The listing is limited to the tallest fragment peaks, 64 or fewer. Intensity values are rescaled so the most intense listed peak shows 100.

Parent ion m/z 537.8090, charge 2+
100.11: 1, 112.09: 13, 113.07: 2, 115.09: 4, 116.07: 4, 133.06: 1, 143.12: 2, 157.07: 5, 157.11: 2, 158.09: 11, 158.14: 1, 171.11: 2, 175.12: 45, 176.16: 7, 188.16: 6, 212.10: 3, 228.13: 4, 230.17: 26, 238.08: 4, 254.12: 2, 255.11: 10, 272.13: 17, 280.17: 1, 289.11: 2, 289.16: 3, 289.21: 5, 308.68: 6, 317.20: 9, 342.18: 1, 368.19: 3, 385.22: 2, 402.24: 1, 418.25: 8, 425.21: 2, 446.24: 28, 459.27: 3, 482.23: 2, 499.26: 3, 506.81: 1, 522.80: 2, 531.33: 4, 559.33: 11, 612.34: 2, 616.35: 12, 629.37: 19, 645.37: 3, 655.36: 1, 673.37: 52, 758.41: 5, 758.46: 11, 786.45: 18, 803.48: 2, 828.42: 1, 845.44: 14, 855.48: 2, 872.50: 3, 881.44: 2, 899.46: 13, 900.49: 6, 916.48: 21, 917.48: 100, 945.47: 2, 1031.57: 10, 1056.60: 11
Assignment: [TMT6plex]-SEIGGLNR
Match confidence: very high
Elemental formula: C42[13C]4H80N13[15N]O15; Calculated monoisotopic mass: 1073.6032 Da; Precursor mass error: +0.2 ppm; Backbone bonds with an ion: 7 of 7; Species: Nematostella vectensis; Observed mass: 1073.603 Da
Ions assigned:
112.09	imm R-NH3
143.12	internal IG-CO
157.11	y1-H2O
158.09	y1-NH3
171.11	internal IG
175.12	y1
228.13	internal LN
230.17	tag ion
272.13	y2-NH3
289.16	y2
289.21	a1
317.20	b1
342.18	internal GGLN
385.22	y3-NH3
402.24	y3
418.25	a2
446.24	b2
459.27	y4
499.26	y5-NH3
531.33	a3
559.33	b3
612.34	y6-NH3
616.35	b4
629.37	y6
645.37	a5
655.36	b5-H2O
673.37	b5
758.41	y7
758.46	a6
786.45	b6
872.50	a7
900.49	b7

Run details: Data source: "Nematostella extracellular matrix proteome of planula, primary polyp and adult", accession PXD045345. Organism: Nematostella vectensis. Sample conditions: material: decellularized mesoglea (extracellular matrix). The digesting enzyme was trypsin. Spectra from Q Exactive.